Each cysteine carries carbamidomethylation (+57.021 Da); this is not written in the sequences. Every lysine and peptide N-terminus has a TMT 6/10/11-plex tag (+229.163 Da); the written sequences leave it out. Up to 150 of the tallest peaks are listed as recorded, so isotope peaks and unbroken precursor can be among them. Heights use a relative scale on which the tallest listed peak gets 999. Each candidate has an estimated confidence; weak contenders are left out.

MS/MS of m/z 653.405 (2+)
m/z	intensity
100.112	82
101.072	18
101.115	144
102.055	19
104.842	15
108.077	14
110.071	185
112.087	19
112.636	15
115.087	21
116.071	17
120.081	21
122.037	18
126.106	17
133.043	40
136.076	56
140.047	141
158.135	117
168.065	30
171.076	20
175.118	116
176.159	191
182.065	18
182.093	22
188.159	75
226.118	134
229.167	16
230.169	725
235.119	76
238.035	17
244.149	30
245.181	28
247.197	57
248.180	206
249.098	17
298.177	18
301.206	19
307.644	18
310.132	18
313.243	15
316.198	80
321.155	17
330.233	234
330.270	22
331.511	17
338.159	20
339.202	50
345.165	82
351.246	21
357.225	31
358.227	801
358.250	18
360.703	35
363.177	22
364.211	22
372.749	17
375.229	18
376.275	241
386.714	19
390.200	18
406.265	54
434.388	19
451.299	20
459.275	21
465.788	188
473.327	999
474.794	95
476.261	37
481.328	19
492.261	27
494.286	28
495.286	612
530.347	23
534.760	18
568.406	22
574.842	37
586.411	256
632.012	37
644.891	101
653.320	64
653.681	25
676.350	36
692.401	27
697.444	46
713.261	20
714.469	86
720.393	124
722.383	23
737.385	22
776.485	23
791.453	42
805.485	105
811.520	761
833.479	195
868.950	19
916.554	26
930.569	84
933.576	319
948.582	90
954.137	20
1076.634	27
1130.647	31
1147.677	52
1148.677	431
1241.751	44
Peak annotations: y1 +K at 376.275; y2 +P at 473.327; y3 +L at 586.411; y4 +Q at 714.469; y5 +P at 811.520; y5^2 at 406.265; y6 +H at 948.582; y6^2 at 474.794; b1 +Q at 358.227; b2 +H at 495.286; b4 +PQ at 720.393; b4^2 at 360.703; b5 +L at 833.479; y4-NH3 at 697.444; a1 at 330.233; a4 at 692.401; a5 at 805.485; prec-NH3^2 at 644.891; PQ internal at 226.118; HP internal at 235.119; PQL internal at 339.202; HPQ internal at 363.177; HPQL internal at 476.261; imm Q at 101.072; imm H at 110.071; intact tag at 230.169
Possible identities:
1. QHPQLPK 0.99
Chemical formula: C54[13C]8H102N14[15N]2O14; Calculated mass: 1304.7971 Da; Intensity explained: 61%; Backbone bonds with an ion: 6 of 6; Protein: Acetylserotonin O-methyltransferase (NEMVEDRAFT_v1g179511, A7RLU9); Position in protein: 11-17; Organism: Nematostella vectensis

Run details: The biological source of the sample is Nematostella vectensis. Recorded for this sample: material: decellularized mesoglea (extracellular matrix). Protease: trypsin. Spectra were acquired on Q Exactive.